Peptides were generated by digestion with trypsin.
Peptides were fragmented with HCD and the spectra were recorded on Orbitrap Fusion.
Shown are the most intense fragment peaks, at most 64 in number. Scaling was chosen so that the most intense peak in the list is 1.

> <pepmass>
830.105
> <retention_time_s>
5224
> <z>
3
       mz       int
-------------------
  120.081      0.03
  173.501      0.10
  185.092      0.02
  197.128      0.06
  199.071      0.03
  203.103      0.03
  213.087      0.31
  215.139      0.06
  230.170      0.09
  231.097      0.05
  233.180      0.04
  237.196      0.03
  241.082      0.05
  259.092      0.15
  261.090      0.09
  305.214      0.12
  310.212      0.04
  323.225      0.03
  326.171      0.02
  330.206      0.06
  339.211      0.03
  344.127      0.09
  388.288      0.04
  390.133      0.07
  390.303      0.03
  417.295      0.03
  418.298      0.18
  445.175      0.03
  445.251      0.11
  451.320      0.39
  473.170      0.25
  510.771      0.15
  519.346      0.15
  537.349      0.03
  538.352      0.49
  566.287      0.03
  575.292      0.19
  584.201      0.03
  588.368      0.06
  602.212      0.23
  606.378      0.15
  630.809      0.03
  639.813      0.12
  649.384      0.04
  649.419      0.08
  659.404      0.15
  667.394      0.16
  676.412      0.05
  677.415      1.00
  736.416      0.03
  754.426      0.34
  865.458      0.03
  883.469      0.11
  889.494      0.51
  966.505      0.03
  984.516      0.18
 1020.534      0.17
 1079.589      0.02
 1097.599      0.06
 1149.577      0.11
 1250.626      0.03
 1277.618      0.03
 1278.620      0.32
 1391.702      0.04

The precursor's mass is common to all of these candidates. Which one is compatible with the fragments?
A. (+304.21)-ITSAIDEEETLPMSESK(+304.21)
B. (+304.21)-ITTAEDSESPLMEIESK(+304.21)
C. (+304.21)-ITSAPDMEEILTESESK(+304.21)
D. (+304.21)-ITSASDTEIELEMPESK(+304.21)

Candidate C: (+304.21)-ITSAPDMEEILTESESK(+304.21). Matched b and y ions per candidate: 8 for A, 5 for B, 16 for C and 7 for D.

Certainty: almost certain, 99%
Interpreted peaks: 451.320 y_1+ +K(+304.21), 538.352 y_2+ +S, 667.394 y_3+ +E, 754.426 y_4+ +S, 883.469 y_5+ +E, 984.516 y_6+ +T, 1097.599 y_7+ +L, 418.298 b_1+ +(+304.21)-I, 519.346 b_2+ +T, 606.378 b_3+ +S, 677.415 b_4+ +A, 889.494 b_6+ +PD, 1020.534 b_7+ +M, 1149.577 b_8+ +E, 1278.620 b_9+ +E, 1391.702 b_10+ +I, 649.384 y_3-H2O+, 736.416 y_4-H2O+, 865.458 y_5-H2O+, 966.505 y_6-H2O+, 1079.589 y_7-H2O+, 588.368 b_3-H2O+, 659.404 b_4-H2O+, 390.303 a_1+, 649.419 a_4+, 1250.626 a_9+, 185.092 int PD-CO, 197.128 int LT-H2O, 203.103 int TE-CO, 213.087 int PD, 215.139 int LT, 231.097 int TE, 241.082 int EE-H2O, 259.092 int EE, 261.090 int ME, 344.127 int PDM, 390.133 int MEE, 473.170 int PDME, 602.212 int PDMEE, 305.214 cleaved tag